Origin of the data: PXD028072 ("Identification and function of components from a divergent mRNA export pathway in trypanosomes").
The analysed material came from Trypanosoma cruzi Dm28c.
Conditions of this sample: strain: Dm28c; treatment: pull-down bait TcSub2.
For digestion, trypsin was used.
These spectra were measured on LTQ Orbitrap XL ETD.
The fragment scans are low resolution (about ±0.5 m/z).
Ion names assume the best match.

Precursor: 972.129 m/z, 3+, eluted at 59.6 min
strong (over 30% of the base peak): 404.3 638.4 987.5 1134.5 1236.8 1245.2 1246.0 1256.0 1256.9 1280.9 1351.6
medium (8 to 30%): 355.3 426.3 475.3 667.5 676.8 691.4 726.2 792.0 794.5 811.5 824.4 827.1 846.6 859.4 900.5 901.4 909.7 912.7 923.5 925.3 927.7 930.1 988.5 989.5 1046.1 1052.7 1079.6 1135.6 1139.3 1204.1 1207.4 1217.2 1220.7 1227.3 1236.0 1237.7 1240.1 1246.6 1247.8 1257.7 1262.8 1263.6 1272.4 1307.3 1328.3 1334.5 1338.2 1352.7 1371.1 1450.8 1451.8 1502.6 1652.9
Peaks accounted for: 404.3 y3 +TQR, 475.3 y4 +A, 638.4 y5 +Y, 900.5 y7 +DM(+15.99), 987.5 y8 +S, 1134.5 y9 +F, 1052.7 y18^2, 1245.2 y22^2, 1280.9 y23^2 +A, 355.3 b3 +LQI, 426.3 b4 +A, 811.5 b8, 1351.6 b13, 1450.8 b14 +V, 726.2 b14^2, 1652.9 b16 +MA, 827.1 b16^2, 1139.3 b21^2, 1220.7 b22^2 +Y, 1256.0 b23^2 +A, 1328.3 y24-H2O^2, 794.5 b8-NH3, 667.5 y11^2 or b13-H2O^2, 901.4 y7 M+1, 988.5 y8 M+1, 1135.6 y9 M+1, 1352.7 b13 M+1, 1451.8 b14 M+1
Match: LQIAPSSNPNETVVMAQFSDM(+15.99)YATQR (0.99)
Modifications: oxidation on M21; Calculated mass: 2913.3637 Da; Share of listed intensity explained: 53%; Bonds covered: 12 of 25; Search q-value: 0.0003; Protein match: RRM domain-containing protein (TCDM_04390, V5B118); Organism: Trypanosoma cruzi; Residues the ladder does not order: L1-I3, P5-N8, P9-V13, M15-A16, D20-M21, T24-R26